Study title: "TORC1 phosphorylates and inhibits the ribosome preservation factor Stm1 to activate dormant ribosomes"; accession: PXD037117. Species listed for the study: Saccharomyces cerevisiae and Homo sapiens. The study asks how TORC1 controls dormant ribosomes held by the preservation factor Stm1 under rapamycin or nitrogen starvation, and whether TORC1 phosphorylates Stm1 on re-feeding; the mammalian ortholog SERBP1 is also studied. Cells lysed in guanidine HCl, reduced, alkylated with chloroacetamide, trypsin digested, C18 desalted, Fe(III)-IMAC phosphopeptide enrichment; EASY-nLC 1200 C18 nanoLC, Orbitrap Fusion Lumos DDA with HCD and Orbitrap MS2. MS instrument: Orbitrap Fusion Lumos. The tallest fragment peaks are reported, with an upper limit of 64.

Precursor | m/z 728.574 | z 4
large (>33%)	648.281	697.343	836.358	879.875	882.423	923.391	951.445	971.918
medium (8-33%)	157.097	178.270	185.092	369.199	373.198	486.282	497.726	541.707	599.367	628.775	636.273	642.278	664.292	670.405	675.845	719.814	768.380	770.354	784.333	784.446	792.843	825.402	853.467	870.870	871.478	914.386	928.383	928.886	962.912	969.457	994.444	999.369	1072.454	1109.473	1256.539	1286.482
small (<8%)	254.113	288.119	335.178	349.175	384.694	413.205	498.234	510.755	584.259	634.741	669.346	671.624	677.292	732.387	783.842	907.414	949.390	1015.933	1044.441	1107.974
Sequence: RFS(ph)IIAGGSPSSSQEAFDSHGNTEHGR
Confidence: 99%
Modifications: phosphorylation on S3; Theoretical neutral mass: 2910.2682 Da; Intensity explained: 77%; Cleavages seen: 15 of 26; Measured neutral mass: 2910.267 Da; Residues the ladder does not order: R1-I4, S13-A16, G21-E24, H25-R27
Explained peaks:
648.28  y18+++
971.92  y18++
951.45  b9-H2O
923.39  y17++
879.88  y16++
697.34  b5
836.36  y15++
882.42  b8
486.28  b4-H3PO4
768.38  b6
871.48  b9-H3PO4
969.46  b9
770.35  y7
497.73  y9++
784.45  b8-H3PO4
994.44  y9
962.91  y18-H2O++
628.78  y11++
1072.45  y21++
1109.47  y10
369.20  y3
870.87  y16-H2O++
914.39  y17-H2O++
825.40  b7
185.09  internal SP
670.41  b6-H3PO4
599.37  b5-H3PO4
157.10  internal SP-CO
1256.54  y11
373.20  b3-H3PO4
669.35  a5
349.18  b5++
907.41  y8
584.26  b4
1107.97  y22++
384.69  b6++
677.29  y19+++
413.21  b7++
498.23  y9++ isotope